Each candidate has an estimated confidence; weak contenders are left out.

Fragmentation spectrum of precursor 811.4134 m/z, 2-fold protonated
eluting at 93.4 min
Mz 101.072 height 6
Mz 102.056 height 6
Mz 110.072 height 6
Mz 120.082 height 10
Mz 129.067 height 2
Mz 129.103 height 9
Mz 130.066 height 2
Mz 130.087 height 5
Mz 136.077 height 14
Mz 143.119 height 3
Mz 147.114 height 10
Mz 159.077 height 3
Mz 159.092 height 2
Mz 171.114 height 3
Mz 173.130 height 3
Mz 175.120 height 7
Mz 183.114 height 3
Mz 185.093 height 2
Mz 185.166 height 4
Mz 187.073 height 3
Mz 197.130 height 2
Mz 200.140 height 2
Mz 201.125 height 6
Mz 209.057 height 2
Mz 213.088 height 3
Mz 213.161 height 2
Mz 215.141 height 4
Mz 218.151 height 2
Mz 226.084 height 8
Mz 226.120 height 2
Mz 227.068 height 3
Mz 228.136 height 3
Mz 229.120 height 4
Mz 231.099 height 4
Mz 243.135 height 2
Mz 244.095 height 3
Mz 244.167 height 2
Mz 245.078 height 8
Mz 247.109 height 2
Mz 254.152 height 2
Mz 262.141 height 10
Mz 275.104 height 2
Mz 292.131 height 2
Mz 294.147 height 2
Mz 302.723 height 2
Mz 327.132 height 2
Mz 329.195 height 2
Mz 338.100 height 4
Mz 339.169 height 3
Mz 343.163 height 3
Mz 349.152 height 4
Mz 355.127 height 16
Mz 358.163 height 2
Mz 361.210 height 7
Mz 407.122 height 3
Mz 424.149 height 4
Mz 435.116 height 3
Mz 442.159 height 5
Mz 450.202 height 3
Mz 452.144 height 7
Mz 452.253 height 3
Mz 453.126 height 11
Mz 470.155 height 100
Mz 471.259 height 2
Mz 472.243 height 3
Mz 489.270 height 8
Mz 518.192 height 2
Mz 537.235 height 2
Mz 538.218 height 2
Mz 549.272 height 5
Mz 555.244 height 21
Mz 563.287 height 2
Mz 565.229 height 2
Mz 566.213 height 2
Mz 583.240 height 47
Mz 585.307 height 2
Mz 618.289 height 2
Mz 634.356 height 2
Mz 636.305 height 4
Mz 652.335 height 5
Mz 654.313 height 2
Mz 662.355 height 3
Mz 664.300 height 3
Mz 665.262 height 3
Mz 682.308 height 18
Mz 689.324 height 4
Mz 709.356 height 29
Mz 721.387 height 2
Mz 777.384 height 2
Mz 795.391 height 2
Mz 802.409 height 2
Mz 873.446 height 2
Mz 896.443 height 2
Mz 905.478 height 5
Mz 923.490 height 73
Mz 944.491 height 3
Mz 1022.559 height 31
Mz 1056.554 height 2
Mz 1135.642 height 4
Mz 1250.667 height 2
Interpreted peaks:
101.072  a1
102.056  immonium E
129.103  y1-18
130.087  y1-17
136.077  immonium Y
147.114  y1
159.077  internal-TG
185.166  internal-LV-28
197.130  internal-LT-18
200.140  internal-QV-28
201.125  internal-DL-28
213.161  internal-LV
215.141  internal-LT
226.084  b2-17
227.068  internal-ED-18
228.136  internal-QV
229.120  internal-DL
244.095  internal-NE
245.078  internal-ED
262.141  y2
292.131  internal-YQ
343.163  internal-QVD
349.152  internal-GYQ
355.127  b3-17
358.163  internal-EDL
361.210  y3
450.202  internal-TGYQ
470.155  b4-17
471.259  y4-18
472.243  y4-17
489.270  y4
583.240  b5-17
652.335  y5
682.308  b6-17
709.356  y6
795.391  b7-17
802.409  precursor-18^2+
896.443  b8-17
905.478  y8-18
923.490  y8
1022.559  y9
1135.642  y10
1250.667  y11
Ranking:
1) QNEDLVLTGYQVDK, firm
PTMs: none
Chemical formula: C70H112N18O26
Error: +7.8 ppm
Matched intensity: 71%
Bonds covered: 10 of 13
Organism: Homo sapiens
Measured neutral mass: 1620.812 Da

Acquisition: The analysed material came from Homo sapiens. Fragmented by HCD.